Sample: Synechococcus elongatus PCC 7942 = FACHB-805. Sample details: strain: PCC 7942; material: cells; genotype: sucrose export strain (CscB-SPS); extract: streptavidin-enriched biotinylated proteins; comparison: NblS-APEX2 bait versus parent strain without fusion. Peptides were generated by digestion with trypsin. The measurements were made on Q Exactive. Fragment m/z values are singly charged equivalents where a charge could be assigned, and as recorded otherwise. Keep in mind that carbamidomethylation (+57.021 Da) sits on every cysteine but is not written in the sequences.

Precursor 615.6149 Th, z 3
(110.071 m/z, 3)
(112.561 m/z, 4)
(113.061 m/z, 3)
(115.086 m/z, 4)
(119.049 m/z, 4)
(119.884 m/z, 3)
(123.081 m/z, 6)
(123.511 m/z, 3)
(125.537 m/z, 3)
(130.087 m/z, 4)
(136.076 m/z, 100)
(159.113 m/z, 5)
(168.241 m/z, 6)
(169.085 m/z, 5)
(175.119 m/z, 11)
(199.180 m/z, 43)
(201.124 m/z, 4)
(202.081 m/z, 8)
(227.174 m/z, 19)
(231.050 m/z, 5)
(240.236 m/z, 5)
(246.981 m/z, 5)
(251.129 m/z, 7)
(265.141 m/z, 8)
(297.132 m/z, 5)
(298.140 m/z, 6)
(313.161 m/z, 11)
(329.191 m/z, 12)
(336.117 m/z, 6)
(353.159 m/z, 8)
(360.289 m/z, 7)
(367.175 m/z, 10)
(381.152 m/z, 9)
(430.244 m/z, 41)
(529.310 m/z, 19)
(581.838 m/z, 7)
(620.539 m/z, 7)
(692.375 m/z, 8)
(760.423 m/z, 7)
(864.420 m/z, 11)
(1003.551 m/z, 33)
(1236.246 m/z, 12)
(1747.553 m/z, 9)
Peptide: DSISNTAEYGDYVTGPR, probability 0.90
Formula: C78H117N21O31; Theoretical neutral mass: 1843.8224 Da; Share of listed intensity explained: 46%; Cleavages seen: 6 of 16; Order taken from the database: D1-Y9, G10-D11, G15-P16
Assigned peaks:
- 136.08: Y immonium
- 175.12: y1
- 201.12: internal SI
- 202.08: internal SN
- 298.14: b3-18
- 329.19: y3
- 336.12: internal YGD
- 430.24: y4
- 529.31: y5
- 692.38: y6
- 864.42: y8